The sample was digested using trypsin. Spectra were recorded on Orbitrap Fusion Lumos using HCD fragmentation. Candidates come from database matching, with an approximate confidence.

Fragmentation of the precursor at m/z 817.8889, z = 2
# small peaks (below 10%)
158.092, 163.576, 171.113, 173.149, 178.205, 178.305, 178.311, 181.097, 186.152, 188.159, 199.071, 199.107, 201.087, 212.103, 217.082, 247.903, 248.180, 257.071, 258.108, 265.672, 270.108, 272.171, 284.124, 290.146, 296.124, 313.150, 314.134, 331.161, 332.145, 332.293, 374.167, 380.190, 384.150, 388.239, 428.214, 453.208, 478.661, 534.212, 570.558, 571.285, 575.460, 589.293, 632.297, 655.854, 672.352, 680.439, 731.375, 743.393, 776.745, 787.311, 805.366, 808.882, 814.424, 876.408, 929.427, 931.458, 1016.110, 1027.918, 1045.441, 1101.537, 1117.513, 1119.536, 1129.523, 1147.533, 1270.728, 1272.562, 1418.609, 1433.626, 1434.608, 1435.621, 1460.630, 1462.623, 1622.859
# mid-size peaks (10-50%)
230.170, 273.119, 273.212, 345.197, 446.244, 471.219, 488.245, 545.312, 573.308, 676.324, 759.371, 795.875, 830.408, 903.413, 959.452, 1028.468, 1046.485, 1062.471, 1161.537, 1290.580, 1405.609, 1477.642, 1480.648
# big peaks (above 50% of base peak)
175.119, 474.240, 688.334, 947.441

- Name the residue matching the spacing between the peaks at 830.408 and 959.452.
  That is a gap of 129.044, so it matches glutamate (E) (residue mass 129.043).

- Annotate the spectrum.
  158.092 -> y(1)-NH3, 171.113 -> int(TP-CO), 175.119 -> y(1), 181.097 -> int(TP-H2O), 199.071 -> int(ES-H2O), 199.107 -> int(TP), 201.087 -> int(AE), 217.082 -> int(ES), 230.170 -> tag ion, 258.108 -> int(DAA), 273.119 -> y(2)-NH3, 290.146 -> y(2), 296.124 -> int(PTD-H2O), 314.134 -> int(PTD), 345.197 -> b(1), 374.167 -> y(3)-NH3, 446.244 -> a(2), 471.219 -> y(4)-NH3, 474.240 -> b(2), 488.245 -> y(4), 545.312 -> a(3), 571.285 -> y(5)-H2O, 573.308 -> b(3), 589.293 -> y(5), 676.324 -> y(6), 688.334 -> b(4), 731.375 -> a(5), 759.371 -> b(5), 805.366 -> y(7), 808.882 -> precursor-H2O²⁺, 830.408 -> b(6), 876.408 -> y(8), 929.427 -> y(9)-H2O, 931.458 -> a(7), 947.441 -> y(9), 959.452 -> b(7), 1028.468 -> b(8)-H2O, 1045.441 -> y(10)-NH3, 1046.485 -> b(8), 1062.471 -> y(10), 1119.536 -> a(9), 1129.523 -> b(9)-H2O, 1147.533 -> b(9), 1161.537 -> y(11), 1272.562 -> y(12)-H2O, 1290.580 -> y(12)

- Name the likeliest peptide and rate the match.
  {"[+229.1629]-DEVDAAESTPTDR": "almost certain"}

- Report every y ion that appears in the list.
  y1, y2, y4, y5, y6, y7, y8, y9, y10, y11 and y12.